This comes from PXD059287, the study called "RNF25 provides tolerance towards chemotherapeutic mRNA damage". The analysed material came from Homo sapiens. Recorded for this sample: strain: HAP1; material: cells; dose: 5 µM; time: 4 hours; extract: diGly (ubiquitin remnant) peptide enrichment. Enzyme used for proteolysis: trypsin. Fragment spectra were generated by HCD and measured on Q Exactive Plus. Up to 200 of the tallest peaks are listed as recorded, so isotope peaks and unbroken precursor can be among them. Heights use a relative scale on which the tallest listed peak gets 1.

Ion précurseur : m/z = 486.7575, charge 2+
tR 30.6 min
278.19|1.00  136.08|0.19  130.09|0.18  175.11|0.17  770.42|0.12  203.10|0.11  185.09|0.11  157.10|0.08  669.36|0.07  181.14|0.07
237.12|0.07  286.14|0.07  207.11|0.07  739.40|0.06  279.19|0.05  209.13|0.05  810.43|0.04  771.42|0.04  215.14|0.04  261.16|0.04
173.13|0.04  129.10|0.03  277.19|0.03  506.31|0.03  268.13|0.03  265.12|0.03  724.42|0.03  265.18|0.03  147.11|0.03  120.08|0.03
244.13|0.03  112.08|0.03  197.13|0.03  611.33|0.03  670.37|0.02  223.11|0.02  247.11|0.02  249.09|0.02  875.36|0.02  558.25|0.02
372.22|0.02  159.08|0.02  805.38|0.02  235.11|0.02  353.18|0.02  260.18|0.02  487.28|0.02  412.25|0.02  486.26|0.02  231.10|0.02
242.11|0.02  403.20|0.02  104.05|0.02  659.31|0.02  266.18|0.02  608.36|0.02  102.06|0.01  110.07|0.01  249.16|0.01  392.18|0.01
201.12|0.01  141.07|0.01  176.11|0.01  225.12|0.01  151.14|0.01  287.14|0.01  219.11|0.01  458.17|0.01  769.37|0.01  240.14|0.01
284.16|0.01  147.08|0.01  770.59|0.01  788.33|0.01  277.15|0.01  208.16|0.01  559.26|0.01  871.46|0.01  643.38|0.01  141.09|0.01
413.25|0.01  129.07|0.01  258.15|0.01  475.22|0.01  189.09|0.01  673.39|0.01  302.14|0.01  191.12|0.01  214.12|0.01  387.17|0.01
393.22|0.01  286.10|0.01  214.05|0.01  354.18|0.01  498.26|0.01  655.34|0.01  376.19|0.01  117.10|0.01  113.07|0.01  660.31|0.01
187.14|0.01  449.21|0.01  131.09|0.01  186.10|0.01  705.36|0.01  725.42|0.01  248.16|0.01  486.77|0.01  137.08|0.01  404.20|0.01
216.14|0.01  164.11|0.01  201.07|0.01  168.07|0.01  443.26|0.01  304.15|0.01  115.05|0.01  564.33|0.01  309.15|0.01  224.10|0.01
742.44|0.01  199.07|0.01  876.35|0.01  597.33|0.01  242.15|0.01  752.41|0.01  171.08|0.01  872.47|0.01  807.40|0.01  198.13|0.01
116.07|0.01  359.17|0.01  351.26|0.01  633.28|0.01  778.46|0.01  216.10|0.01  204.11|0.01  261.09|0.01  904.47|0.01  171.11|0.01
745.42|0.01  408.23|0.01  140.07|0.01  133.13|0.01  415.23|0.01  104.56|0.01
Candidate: TTTYIDPR[Label:13C(6)]
Confidence: 0.99
Modified residues: a heavy SILAC label on R8
Elemental formula: C36[13C]6H67N11O15
Theoretical neutral mass: 971.5019 Da
Precursor error: -1.5 ppm
Matched intensity: 56%
From protein: E3 ubiquitin-protein ligase Itchy homolog (ITCH, Q96J02)
Location: 503-510
Measured neutral mass: 971.500 Da
Order not shown by the fragments: none
Explained peaks: 278.19 = y2, 136.08 = Imm-Y, 175.11 = a2, 770.42 = y6, 203.10 = b2, 185.09 = b2-H2O, 669.36 = y5, 181.14 = y1, 237.12 = TY-CO internal, 286.14 = b3-H2O, 279.19 = y2 13C, 771.42 = y6 13C, 261.16 = y2-NH3, 506.31 = y4, 265.12 = TY internal, 247.11 = TY-H2O internal, 260.18 = y2-H2O, 249.16 = YI-CO internal, 392.18 = YID internal, 176.11 = a2 13C, 287.14 = b3-H2O 13C, 277.15 = YI internal, 871.46 = y7, 393.22 = y3, 376.19 = y3-NH3, 449.21 = b4-H2O, 186.10 = b2-H2O 13C, 137.08 = Imm-Y 13C, 164.11 = y1-NH3, 304.15 = b3, 752.41 = y6-H2O, 872.47 = y7 13C, 204.11 = b2 13C